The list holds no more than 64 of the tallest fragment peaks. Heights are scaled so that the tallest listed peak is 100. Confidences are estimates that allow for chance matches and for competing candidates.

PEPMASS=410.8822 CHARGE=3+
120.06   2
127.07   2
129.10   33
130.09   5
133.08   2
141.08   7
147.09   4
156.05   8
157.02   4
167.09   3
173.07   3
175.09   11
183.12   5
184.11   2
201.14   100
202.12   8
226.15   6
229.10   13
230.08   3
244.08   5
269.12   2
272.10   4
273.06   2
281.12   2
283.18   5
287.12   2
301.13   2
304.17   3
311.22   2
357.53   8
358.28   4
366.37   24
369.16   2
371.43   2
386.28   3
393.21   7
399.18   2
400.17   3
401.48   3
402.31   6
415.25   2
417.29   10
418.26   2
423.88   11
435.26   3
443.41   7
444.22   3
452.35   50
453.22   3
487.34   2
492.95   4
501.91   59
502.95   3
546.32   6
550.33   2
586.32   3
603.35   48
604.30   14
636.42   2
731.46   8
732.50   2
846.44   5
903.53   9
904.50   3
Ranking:
  DIVGDKGEIER (0.99)
Explained intensity: 66%
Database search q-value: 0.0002
Protein match: DNA repair protein RecN (Ccel_1896, B8I3A1)
Taxon: Ruminiclostridium cellulolyticum
Order not fixed by the main ion series: D1-I2
Identified fragments: y1 (175.09); a2 (201.14); b2 (229.10); y2 (304.17); y6 2+ (366.37); y3 (417.29); y3 M+1 (418.26); y7 2+ (423.88); y8 2+ (452.35); y9 2+ (501.91); y4 (546.32); y5-NH3 (586.32); y5 (603.35); y5 M+1 (604.30); y6 (731.46); y6 M+1 (732.50); y7 (846.44); y8 (903.53); y8 M+1 (904.50)

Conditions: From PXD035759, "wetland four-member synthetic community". The sample: organism: Ruminiclostridium cellulolyticum + Desulfovibrio vulgaris + Methanospirillum hungatei + Methanosaeta concilii; strain: H10 + Hildenborough + JF-1 + GP6; material: cells (quad-culture cell pellet); medium: modified VM medium with 10 g/L cellulose. Enzyme used for proteolysis: trypsin. The peptide ions were fragmented by HCD; the mass spectrometer was LTQ Orbitrap Elite. Fragment masses are of low resolution, good to about 0.5 m/z.